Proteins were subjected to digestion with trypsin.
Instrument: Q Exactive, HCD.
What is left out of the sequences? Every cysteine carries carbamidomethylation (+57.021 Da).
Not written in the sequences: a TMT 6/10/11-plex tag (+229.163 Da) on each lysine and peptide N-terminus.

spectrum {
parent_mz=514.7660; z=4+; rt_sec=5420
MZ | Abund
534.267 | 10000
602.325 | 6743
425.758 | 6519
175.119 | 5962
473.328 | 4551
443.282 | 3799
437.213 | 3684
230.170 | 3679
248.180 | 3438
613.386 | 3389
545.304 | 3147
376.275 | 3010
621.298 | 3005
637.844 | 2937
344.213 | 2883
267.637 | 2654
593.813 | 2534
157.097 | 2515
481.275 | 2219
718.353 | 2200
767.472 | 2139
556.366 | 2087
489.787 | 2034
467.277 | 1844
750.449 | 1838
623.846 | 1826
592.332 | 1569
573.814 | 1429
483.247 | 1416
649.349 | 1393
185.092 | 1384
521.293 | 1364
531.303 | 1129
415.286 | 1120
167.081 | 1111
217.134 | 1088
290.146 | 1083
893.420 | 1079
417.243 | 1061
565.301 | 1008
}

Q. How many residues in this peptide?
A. It has 17 residues.

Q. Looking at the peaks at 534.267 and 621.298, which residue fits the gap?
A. A gap of 87.031 fits serine (S), residue mass 87.032.

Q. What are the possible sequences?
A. NVLGHM(ox)QQGGAPSPFDR
Reliability: very likely, 90%
Lower-ranked matches: none found

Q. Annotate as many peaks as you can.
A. y(4) = 534.267, y(1) = 175.119, b(2) = 443.282, y(3) = 437.213, intact tag = 230.170, b(4) = 613.386, y(5) = 621.298, b(1) = 344.213, y(4)^2 = 267.637, internal PS-28 = 157.097, y(6) = 718.353, b(3) = 556.366, b(5) = 750.449, internal PS = 185.092, a(2) = 415.286, internal PS-18 = 167.081, y(2) = 290.146

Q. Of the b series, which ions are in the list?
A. b1, b2, b3, b4 and b5.

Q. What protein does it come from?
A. ATP-dependent 6-phosphofructokinase, platelet type (PFKP, Q01813), residues 667 to 683.

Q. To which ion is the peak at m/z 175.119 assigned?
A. The peak at m/z 175.119 comes from y(1), that is, the last residue (R), charge 1+.